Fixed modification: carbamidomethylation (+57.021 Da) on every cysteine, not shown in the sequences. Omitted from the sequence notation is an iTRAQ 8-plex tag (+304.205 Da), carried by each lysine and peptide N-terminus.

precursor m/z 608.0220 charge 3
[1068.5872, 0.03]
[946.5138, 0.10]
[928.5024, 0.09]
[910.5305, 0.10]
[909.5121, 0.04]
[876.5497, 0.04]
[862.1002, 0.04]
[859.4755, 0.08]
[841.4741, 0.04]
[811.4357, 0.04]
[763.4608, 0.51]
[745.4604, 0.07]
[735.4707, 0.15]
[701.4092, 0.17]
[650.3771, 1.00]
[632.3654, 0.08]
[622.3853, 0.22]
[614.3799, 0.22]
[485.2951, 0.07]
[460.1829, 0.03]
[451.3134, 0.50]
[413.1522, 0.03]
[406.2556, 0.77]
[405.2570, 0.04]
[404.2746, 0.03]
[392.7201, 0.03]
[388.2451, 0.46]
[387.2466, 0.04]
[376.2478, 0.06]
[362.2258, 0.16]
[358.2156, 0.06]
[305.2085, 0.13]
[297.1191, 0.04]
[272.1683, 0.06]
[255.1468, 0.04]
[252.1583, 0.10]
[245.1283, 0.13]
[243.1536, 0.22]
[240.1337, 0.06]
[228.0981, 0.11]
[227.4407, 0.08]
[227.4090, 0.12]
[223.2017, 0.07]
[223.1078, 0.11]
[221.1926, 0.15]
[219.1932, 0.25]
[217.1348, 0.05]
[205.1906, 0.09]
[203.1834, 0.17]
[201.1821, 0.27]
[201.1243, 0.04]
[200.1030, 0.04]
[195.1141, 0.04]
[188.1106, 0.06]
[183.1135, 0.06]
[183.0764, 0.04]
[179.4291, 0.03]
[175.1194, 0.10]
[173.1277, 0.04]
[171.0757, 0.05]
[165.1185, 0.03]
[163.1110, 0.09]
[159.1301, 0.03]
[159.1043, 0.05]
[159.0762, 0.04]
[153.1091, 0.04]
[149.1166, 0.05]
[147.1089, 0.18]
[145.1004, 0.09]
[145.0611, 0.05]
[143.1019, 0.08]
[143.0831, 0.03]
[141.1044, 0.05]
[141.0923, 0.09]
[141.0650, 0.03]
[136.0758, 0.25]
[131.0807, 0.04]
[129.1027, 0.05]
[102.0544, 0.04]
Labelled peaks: y1+ +K = 451.3134, y2+ +Y = 614.3799, y3+ +S = 701.4092, y5+ +GT = 859.4755, y6+ +S = 946.5138, b1+ +T = 406.2556, b3+ +PF = 650.3771, b4+ +L = 763.4608, b5+ +L = 876.5497, y4-H2O++ = 392.7201, y5-H2O+ = 841.4741, y6-H2O+ = 928.5024, b2-H2O+ = 485.2951, b3-H2O+ = 632.3654, b4-H2O+ = 745.4604, a3+ = 622.3853, a4+ = 735.4707, GT-CO internal = 131.0807, GT-H2O internal = 141.0650, SG internal = 145.0611, GT internal = 159.0762, PF internal = 245.1283, imm. Y = 136.0758, tag ion = 305.2085
Sequence: TPFLLSGTSYK, probability 99%
Modified residues: only the fixed ones | Monoisotopic mass: 1821.0498 Da | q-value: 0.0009 | Species: Capra hircus

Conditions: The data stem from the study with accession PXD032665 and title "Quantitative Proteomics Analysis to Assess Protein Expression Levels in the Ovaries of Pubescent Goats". Sample species: Capra hircus. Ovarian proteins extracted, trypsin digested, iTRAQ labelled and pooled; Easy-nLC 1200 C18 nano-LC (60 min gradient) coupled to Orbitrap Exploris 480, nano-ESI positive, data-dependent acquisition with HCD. Recorded for this sample: strain: Anhui white goat; material: ovary; itraq mix: prepubertal and pubertal ovaries. The protease here was trypsin.